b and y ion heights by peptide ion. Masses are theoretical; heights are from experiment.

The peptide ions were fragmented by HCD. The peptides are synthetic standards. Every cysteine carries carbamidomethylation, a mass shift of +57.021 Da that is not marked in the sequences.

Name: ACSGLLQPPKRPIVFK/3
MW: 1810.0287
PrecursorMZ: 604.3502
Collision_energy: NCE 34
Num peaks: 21
147.113 17 y1
197.128 2 y3 2+
232.075 35 b2
294.181 18 y2
319.107 3 b3
393.250 4 y3
489.213 1 b5
492.821 6 y8 2+
541.348 68 y9 2+
603.386 4 y5
604.832 15 b11 2+
661.919 14 y11 2+
718.461 6 y12 2+
746.972 26 y13 2+
759.488 3 y6
790.488 53 y14 2+
870.503 1 y15 2+
984.635 16 y8
1081.688 100 y9
1209.747 11 y10
1322.831 2 y11

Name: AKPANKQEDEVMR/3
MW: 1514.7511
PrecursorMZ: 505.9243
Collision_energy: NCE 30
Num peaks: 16
175.119 4 y1
200.139 12 b2
306.159 1 y2
405.228 2 y3
517.750 2 y8 2+
534.270 5 y4
574.772 9 y9 2+
610.290 7 y10 2+
649.297 4 y5
658.817 100 y11 2+
722.864 1 y12 2+
778.340 6 y6
906.399 8 y7
1034.494 3 y8
1148.536 1 y9
1219.574 1 y10

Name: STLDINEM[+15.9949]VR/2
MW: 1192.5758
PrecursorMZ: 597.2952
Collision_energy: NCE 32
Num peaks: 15
175.119 14 y1
189.087 52 b2
274.187 7 y2
302.171 4 b3
332.658 1 y5 2+
389.200 7 y6 2+
417.198 32 b4
421.223 11 y3
503.255 3 y8 2+
530.282 2 b5
550.265 21 y4
664.308 86 y5
777.392 54 y6
892.419 100 y7
1005.503 37 y8

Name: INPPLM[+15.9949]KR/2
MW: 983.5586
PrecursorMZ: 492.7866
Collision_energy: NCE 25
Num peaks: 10
175.119 2 y1
228.134 16 b2
325.187 1 b3
330.697 1 y5 2+
379.223 100 y6 2+
436.245 9 y7 2+
563.333 1 y4
660.386 6 y5
757.439 30 y6
871.482 1 y7

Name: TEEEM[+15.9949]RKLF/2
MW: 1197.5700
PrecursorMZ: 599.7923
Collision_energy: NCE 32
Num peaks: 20
166.086 14 y1
231.098 100 b2
279.170 17 y2
355.705 2 y5 2+
360.140 17 b3
396.663 1 b6 2+
407.265 5 y3
420.226 5 y6 2+
460.711 23 b7 2+
484.747 36 y7 2+
489.183 6 b4
517.253 93 b8 2+
549.268 24 y8 2+
563.366 12 y4
710.402 18 y5
792.319 3 b6
839.444 23 y6
920.414 17 b7
968.487 53 y7
1097.530 4 y8